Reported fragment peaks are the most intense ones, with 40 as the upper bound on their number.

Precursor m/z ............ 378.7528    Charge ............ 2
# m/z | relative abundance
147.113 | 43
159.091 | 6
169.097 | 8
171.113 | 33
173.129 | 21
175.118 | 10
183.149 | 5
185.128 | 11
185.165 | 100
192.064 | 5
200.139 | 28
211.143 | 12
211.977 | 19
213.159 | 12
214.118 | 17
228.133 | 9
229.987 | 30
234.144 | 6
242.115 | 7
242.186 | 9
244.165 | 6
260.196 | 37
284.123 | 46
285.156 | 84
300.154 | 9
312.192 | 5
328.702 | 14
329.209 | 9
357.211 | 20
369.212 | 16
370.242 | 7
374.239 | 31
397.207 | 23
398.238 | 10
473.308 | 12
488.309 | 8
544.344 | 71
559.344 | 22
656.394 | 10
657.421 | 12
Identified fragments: y1 +K = 147.113; y2 +L = 260.196; y3 +N = 374.239; y4 +V = 473.308; y5 +A = 544.344; y6 +I = 657.421; b2 +VI = 213.159; y2-H2O = 242.186; y3-NH3 = 357.211; a2 = 185.165; parent-NH3 2+ = 370.242; AV internal = 171.113; IA internal = 185.128; NL-CO internal = 200.139; VN internal = 214.118; NL internal = 228.133; AVN internal = 285.156; IAVN internal = 398.238
Best candidate: VIAVNLK
Estimated confidence: confident
Calculated mass: 755.4905 Da
Intensity explained: 65%
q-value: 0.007
Source protein: (3R)-3-hydroxyacyl-CoA dehydrogenase (HSD17B8, Q92506)
Location: 123-129
Precursor neutral mass: 755.491 Da
Stretches of unproven order: none

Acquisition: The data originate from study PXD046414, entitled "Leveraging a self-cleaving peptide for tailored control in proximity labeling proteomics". The sample was taken from Homo sapiens. Sample details: material: cells; extract: streptavidin pull-down of biotinylated proteins. Proteins were proteolysed with trypsin. The mass spectrometer was Q Exactive HF. Note that fragments of known charge are reported as if singly charged.